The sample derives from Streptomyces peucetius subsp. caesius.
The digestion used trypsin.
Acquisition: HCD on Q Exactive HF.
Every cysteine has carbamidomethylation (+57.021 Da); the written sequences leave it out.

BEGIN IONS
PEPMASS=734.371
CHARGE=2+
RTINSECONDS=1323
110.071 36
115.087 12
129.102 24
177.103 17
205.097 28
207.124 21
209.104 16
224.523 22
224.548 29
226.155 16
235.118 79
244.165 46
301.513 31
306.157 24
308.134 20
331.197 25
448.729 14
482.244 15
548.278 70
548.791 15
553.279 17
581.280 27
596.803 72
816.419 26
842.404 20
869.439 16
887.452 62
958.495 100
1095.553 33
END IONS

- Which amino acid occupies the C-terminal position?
  Lysine, symbol K.

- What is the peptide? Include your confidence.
  GFAPHAATGAGAQSPK
Match confidence: 99%
Alternatives: none

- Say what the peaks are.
  imm H (110.07); y1-H2O (129.10); a2 (177.10); b2 (205.10); int(PH-CO) (207.12); int(HA) (209.10); y2-H2O (226.16); int(PH) (235.12); y2 (244.17); int(APH) (306.16); y3 (331.20); y12++ (548.28); b6 (581.28); y13++ (596.80); y9 (816.42); y10-H2O (869.44); y10 (887.45); y11 (958.50); y12 (1095.55)

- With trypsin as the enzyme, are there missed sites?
  No.